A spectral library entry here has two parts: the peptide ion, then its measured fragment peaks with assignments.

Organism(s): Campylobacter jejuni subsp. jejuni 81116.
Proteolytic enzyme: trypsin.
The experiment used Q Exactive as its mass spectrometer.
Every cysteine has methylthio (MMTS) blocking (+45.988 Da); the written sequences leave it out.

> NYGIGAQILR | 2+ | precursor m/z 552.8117
101.077 | 13%
107.049 | 4%
110.072 | 66%
116.071 | 7%
120.081 | 100%
122.065 | 14%
127.074 | 4%
129.099 | 72%
130.082 | 30%
136.076 | 75% imm Y
141.088 | 5%
143.112 | 11%
147.109 | 50%
159.093 | 10%
167.088 | 7%
171.111 | 10%
173.110 | 8%
175.113 | 37%
178.106 | 3%
181.097 | 6%
183.132 | 13%
185.110 | 8%
188.063 | 4%
191.081 | 5%
195.105 | 8%
197.127 | 4%
201.117 | 9%
205.094 | 5%
209.117 | 5%
212.103 | 13%
213.112 | 6%
215.128 | 5%
217.119 | 6%
223.144 | 11%
227.116 | 11%
231.107 | 13%
233.095 | 15%
235.122 | 4%
237.121 | 15%
242.159 | 3%
244.147 | 12%
250.119 | 45% a2
253.130 | 3%
257.124 | 8% internal GAQ
261.087 | 16% b2-NH3
263.105 | 3%
266.117 | 6%
271.169 | 5%
276.159 | 6%
278.117 | 34% b2
288.203 | 5% y2
290.146 | 7%
294.176 | 24%
318.108 | 5% b3-NH3
320.144 | 8%
326.196 | 7%
335.135 | 18% b3
338.155 | 8%
342.151 | 4%
350.218 | 5%
370.211 | 3% internal IGAQ
377.147 | 3%
391.206 | 3%
393.187 | 4%
401.249 | 7%
409.218 | 10%
419.202 | 5%
437.211 | 13%
499.216 | 7%
516.241 | 21%
529.345 | 5% y4
556.287 | 4%
584.288 | 5%
600.378 | 7% y5
630.284 | 9%
657.404 | 58% y6
699.309 | 13%
727.336 | 45%
770.484 | 15% y7
785.356 | 4%
813.350 | 13%
827.509 | 69% y8
1000.561 | 12%
How sure: 99%